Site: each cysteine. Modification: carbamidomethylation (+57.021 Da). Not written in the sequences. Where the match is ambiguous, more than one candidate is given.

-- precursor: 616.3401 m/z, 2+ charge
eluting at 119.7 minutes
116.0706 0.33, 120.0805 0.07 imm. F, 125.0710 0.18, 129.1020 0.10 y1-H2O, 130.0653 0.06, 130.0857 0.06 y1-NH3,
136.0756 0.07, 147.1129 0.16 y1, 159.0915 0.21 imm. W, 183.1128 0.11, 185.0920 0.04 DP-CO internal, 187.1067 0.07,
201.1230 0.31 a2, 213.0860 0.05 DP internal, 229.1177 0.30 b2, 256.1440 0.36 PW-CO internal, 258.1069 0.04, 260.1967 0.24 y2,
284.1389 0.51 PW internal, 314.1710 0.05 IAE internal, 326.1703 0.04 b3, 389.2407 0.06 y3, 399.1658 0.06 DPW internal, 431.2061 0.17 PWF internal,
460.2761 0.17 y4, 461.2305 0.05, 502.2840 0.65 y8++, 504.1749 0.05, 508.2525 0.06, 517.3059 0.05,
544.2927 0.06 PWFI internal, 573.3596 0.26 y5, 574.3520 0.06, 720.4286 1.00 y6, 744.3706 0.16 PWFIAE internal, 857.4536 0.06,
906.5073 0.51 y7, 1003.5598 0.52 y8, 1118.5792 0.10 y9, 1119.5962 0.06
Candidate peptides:
1. IDPWFIAELK 99%
PTMs: none | Chemical formula: C61H90N12O15 | Precursor error: +0.6 ppm | Bonds covered: 9 of 9 | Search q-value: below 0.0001 | Neutral mass: 1230.666 Da

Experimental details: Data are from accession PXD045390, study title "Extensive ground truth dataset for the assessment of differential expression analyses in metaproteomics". The digesting enzyme was trypsin. Instrument and fragmentation method: Orbitrap Exploris 480, HCD.